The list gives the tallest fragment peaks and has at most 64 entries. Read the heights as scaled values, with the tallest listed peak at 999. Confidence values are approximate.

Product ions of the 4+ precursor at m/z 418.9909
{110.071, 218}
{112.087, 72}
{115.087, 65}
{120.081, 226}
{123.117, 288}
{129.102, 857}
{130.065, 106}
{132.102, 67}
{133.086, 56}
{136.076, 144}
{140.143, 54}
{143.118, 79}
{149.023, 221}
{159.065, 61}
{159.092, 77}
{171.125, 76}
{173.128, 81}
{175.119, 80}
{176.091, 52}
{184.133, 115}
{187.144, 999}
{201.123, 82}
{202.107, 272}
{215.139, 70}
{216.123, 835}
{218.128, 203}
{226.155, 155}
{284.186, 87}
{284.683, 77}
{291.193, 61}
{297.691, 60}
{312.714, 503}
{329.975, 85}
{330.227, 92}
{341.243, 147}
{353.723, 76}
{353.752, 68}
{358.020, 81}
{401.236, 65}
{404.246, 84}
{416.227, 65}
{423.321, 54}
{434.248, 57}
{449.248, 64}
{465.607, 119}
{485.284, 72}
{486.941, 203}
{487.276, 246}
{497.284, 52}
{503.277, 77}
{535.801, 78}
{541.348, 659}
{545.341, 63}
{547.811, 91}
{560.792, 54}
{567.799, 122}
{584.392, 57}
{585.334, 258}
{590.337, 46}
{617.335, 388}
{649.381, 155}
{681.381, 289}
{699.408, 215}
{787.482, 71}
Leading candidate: TLPKVEAM[Oxidation]NKRLGSL - near certain
Mods: oxidation on M8
Precursor error: +0.2 ppm
Intensity explained: 30%
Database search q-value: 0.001
Observed mass: 1671.934 Da
Order not fixed by the main ion series: T1-L2, A7-M8, N9-K10, R11-S14
Marked peaks:
mz,ion
112.087,immonium R-NH3
132.102,y1
187.144,a2
201.123,y2-H2O
215.139,b2
486.941,y13+++
487.276,y13+++ M+1
503.277,y9++
535.801,y10-CH4SO++
545.341,y5
567.799,y10++
585.334,y11-CH4SO++
617.335,y11++
649.381,y12-CH4SO++
681.381,y12++
787.482,y7

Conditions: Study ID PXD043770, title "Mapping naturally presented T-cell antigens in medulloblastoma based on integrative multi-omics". The sample was taken from Homo sapiens. Sample details: material: brain tumor tissue; clinical group: medulloblastoma; extract: HLA class II immunoprecipitation (Tü39 and L243). There was no protease digestion in this experiment. Fragmentation by HCD; spectra measured on Orbitrap Fusion Lumos.